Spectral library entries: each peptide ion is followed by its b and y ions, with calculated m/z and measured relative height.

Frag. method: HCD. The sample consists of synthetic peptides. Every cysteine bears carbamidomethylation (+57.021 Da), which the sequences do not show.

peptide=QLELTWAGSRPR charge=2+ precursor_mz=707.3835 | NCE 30
(272.172,50%) = y2 | (371.193,50%) = b3 | (522.291,100%) = y9++ | (643.363,50%) = y6 | (829.443,50%) = y7
(930.490,50%) = y8

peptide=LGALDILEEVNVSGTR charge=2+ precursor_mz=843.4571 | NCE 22
(171.113,9%) = b2 | (175.119,8%) = y1 | (242.150,25%) = b3 | (333.188,28%) = y3 | (355.234,18%) = b4
(420.220,64%) = y4 | (470.261,47%) = b5 | (519.289,24%) = y5 | (583.345,59%) = b6 | (633.331,47%) = y6
(696.429,38%) = b7 | (732.400,41%) = y7 | (825.472,15%) = b8 | (861.442,59%) = y8 | (954.514,10%) = b9
(990.485,97%) = y9 | (1053.583,22%) = b10 | (1103.569,100%) = y10 | (1167.626,13%) = b11 | (1216.653,29%) = y11
(1266.694,17%) = b12 | (1331.680,37%) = y12 | (1353.726,8%) = b13

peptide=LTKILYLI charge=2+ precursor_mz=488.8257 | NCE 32
(132.102,100%) = y1 | (215.139,12%) = b2 | (245.186,54%) = y2 | (343.234,16%) = b3 | (456.318,35%) = b4
(569.402,29%) = b5 | (732.465,94%) = b6 | (762.512,15%) = y6 | (845.549,21%) = b7 | (863.560,14%) = y7

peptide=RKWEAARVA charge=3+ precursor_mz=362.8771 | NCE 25
(236.145,18%) = b3++ | (244.153,3%) = y5++ | (285.203,18%) = b2 | (300.666,16%) = b4++ | (336.185,11%) = b5++
(345.224,8%) = y3 | (416.262,53%) = y4 | (449.754,5%) = b7++ | (471.283,8%) = b3 | (487.299,100%) = y5
(600.325,8%) = b4 | (616.341,32%) = y6 | (802.421,5%) = y7